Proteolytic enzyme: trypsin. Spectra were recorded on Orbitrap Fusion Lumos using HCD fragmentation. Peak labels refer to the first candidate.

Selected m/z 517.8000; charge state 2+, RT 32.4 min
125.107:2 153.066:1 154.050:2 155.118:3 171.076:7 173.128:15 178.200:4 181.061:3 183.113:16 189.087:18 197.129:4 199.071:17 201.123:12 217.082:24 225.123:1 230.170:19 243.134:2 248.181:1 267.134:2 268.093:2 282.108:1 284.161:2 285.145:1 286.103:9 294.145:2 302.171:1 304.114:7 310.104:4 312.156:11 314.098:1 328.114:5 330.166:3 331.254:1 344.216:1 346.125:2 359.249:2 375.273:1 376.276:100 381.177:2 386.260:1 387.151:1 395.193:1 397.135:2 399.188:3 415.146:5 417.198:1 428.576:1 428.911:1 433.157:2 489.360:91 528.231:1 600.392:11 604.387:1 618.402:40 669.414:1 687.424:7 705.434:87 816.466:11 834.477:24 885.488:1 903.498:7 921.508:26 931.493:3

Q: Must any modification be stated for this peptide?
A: Reportable modification: yes; a TMT 6/10/11-plex tag on K7.

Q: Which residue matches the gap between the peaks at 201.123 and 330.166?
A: With a residue mass of 129.043, glutamate (E) matches the gap of 129.043.

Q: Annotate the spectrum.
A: 173.128 a2, 183.113 b2-H2O, 189.087 SE-CO internal, 199.071 SE-H2O internal, 201.123 b2, 217.082 SE internal, 225.123 EL-H2O internal, 230.170 intact tag, 243.134 EL internal, 286.103 SES-H2O internal, 302.171 a3, 304.114 SES internal, 312.156 b3-H2O, 328.114 ESE-H2O internal, 330.166 b3, 344.216 y4-H2O++, 346.125 ESE internal, 359.249 y1-NH3, 376.276 y1, 399.188 b4-H2O, 417.198 b4, 433.157 SESE internal, 489.360 y2, 528.231 b5-H2O, 600.392 y3-H2O, 618.402 y3, 687.424 y4-H2O, 705.434 y4, 816.466 y5-H2O, 834.477 y5, 903.498 y6-H2O, 921.508 y6

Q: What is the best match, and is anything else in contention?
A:
1) LSESELK[TMT6plex], 99%

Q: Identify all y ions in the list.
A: y1, y2, y3, y4, y5 and y6.